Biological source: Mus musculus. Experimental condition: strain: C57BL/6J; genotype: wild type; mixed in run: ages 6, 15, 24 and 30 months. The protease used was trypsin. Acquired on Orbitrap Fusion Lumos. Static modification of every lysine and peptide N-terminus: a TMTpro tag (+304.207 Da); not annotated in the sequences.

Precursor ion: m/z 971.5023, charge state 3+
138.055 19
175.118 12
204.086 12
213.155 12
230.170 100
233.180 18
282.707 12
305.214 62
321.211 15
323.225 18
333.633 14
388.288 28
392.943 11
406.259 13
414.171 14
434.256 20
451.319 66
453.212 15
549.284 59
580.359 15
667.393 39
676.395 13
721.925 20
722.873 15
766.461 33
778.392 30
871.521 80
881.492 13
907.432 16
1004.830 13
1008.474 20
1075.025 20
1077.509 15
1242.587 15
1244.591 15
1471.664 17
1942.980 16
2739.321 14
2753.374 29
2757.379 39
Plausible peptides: {"EDTQETSFNDKQDVSEK": "99%"}
Elemental formula: C105[13C]21H201N25[15N]6O46
Monoisotopic mass: 2911.4869 Da
Matched intensity: 44%
From protein: Neutrophilic granule protein (Ngp, O08692)
Residues: 122-138
Species: Mus musculus
Observed mass: 2911.485 Da
Stretches of unproven order: T3-Q4, S7-F8, N9-D10, K11-Q12
Peak annotations: 305.214 [cleaved tag]; 406.259 [a1]; 434.256 [b1]; 451.319 [y1]; 549.284 [b2]; 580.359 [y2]; 667.393 [y3]; 676.395 [int(DKQ)]; 766.461 [y4]; 778.392 [b4]; 881.492 [y5]; 907.432 [b5]; 1008.474 [b6]; 1077.509 [b7-H2O]; 1242.587 [b8]; 1471.664 [b10]